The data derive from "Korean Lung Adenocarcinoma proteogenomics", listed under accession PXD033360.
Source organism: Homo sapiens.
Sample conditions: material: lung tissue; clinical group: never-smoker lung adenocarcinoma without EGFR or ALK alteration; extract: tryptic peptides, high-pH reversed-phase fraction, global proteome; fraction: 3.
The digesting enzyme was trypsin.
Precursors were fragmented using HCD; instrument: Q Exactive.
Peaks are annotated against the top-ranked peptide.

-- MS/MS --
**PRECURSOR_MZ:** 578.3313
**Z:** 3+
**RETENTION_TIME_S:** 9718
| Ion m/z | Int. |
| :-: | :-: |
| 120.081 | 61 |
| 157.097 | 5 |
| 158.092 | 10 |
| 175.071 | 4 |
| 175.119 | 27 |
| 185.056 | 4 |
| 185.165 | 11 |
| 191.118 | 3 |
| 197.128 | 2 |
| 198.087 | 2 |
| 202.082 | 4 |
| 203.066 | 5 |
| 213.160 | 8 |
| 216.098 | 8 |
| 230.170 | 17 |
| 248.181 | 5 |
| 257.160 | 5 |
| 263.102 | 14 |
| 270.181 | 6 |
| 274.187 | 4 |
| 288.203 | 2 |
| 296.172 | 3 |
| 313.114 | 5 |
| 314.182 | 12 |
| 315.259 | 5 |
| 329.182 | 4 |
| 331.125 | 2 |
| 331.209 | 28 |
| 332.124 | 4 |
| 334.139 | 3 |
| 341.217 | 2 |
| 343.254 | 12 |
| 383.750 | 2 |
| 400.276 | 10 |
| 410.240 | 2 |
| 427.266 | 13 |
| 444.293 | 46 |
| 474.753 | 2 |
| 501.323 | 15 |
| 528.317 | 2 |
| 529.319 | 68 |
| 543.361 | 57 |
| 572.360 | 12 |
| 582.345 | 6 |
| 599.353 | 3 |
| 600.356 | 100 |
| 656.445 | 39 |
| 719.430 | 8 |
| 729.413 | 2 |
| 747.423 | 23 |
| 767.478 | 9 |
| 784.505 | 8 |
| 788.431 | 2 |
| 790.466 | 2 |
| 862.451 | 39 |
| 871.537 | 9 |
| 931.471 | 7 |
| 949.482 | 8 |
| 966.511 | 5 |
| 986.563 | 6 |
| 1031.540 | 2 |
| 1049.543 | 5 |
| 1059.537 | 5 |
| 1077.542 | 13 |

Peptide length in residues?
Residues: 14.

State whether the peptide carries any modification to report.
Yes, the peptide carries a TMT 6/10/11-plex tag on the N-terminus.

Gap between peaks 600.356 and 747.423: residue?
Taking the difference yields 147.067, in agreement with phenylalanine (F), residue mass 147.068.

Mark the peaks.
immonium F (120.081); internal-GV (157.097); y1-17 (158.092); internal-DS-28 (175.071); y1 (175.119); internal-DS-18 (185.056); internal-LV-28 (185.165); internal-SQ-18 (198.087); internal-DS (203.066); internal-LV (213.160); internal-SQ (216.098); intact tag (230.170); y2-17 (257.160); internal-FD (263.102); internal-VIG (270.181); y2 (274.187); internal-DSQ-18 (313.114); y3-17 (314.182); a1 (315.259); internal-SQL (329.182); internal-DSQ (331.125); y3 (331.209); internal-AFD (334.139); internal-QLV (341.217); b1 (343.254); b2 (400.276); y4-17 (427.266); y4 (444.293); a3 (501.323); b3 (529.319); y5 (543.361); a4 (572.360); b4-18 (582.345); b4 (600.356); y6 (656.445); a5 (719.430); b5-18 (729.413); b5 (747.423); y7-17 (767.478); y7 (784.505); b6 (862.451); y8 (871.537); b7-18 (931.471); b7 (949.482); y9 (986.563); a8 (1049.543); b8-18 (1059.537); b8 (1077.542)

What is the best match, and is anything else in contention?
1) (+229.16)-LGEAFDSQLVIGVR (high)

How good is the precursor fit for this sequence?
The mass error is -0.1 ppm, as the calculated m/z is 578.3314.

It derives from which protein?
Cullin-5 (CUL5, Q93034), residues 168 to 181.

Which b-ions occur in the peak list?
b1, b2, b3, b4, b5, b6, b7 and b8.

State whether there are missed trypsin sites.
Count: 0.